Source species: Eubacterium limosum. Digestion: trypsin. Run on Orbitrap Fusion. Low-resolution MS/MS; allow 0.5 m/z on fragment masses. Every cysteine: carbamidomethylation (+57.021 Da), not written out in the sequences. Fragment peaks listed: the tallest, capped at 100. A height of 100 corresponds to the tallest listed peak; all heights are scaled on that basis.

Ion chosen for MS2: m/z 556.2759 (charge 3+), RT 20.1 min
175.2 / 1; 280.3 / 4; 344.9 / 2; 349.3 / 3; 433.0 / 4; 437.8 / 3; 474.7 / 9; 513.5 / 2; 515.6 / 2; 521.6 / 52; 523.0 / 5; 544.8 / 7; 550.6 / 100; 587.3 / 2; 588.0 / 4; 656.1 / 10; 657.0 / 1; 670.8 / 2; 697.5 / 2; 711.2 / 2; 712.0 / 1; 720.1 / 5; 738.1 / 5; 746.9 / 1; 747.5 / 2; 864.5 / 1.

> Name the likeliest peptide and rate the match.
EVQHEINEEIRDR
Estimated confidence: almost certain, 99%

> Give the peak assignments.
mz,ion
550.6,precursor-18(3+)
656.1,y10(2+)
474.7,y11-17(3+) or y11-18(3+)
720.1,y11(2+)
523.0,y8(2+)
280.3,y4(2+)
437.8,y10(3+)
587.3,y9(2+)
513.5,y12(3+)
175.2,y1